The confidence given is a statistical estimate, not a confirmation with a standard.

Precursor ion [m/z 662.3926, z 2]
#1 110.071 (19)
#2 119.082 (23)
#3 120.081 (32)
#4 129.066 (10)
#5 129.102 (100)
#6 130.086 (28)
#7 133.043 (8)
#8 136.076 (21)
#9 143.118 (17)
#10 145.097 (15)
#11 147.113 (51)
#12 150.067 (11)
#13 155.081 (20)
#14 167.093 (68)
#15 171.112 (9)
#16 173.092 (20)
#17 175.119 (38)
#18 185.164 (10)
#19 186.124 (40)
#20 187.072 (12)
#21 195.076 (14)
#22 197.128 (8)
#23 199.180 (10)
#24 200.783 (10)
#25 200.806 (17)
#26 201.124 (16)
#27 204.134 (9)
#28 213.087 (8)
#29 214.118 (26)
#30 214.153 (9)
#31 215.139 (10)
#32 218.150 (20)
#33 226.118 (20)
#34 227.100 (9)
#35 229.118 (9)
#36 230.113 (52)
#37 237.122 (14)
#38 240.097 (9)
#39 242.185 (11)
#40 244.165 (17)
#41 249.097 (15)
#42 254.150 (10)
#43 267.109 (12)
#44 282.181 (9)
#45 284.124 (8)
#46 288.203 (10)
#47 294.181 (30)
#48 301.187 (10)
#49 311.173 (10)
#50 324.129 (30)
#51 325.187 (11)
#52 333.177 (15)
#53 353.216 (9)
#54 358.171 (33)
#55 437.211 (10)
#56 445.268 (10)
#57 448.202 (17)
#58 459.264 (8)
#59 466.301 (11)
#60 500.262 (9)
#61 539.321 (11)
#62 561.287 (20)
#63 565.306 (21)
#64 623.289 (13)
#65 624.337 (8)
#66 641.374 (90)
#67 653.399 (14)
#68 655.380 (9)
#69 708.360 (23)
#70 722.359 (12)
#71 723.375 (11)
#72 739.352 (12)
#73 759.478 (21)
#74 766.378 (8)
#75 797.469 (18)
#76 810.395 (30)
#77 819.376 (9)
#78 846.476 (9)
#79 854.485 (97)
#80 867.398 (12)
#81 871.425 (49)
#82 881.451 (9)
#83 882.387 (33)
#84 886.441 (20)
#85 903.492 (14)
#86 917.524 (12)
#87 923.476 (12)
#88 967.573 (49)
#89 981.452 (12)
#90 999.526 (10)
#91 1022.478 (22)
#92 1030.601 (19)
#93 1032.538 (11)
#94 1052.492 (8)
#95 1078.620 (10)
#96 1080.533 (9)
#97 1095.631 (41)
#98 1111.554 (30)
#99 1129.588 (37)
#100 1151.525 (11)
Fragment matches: 147.113 [y1] | 294.181 [y2] | 759.478 [y7] | 187.072 [b1] | 324.129 [b2] | 437.211 [b3] | 565.306 [b4] | 846.476 [b7] | 917.524 [b8] | 459.264 [b8(2+)] | 1030.601 [b9] | 129.102 [y1-H2O] | 130.086 [y1-NH3] | 653.399 [prec-H2O(2+)] | 110.071 [H immonium] | 120.081 [F immonium]
Plausible peptides:
1) [+57.0215]-EHLKPAIALFK: 0.50
2) EH[+57.0215]LKPAIALFK: 0.15
3) E[+57.0215]HLKPAIALFK: 0.10
Too few site-determining ions to place the modification firmly.
Precursor neutral mass: 1322.771 Da

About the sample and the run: This one is from Tenebrio molitor. Gonad proteins digested to peptides; EASY-nLC 1200 with C18 trap and 15 cm analytical column, 120-min gradient, Q Exactive HF, data-dependent acquisition. Conditions of this sample: material: ovary; time: 1 days post-eclosion. Proteins were subjected to digestion with trypsin. MS/MS on Q Exactive HF, fragmentation by HCD.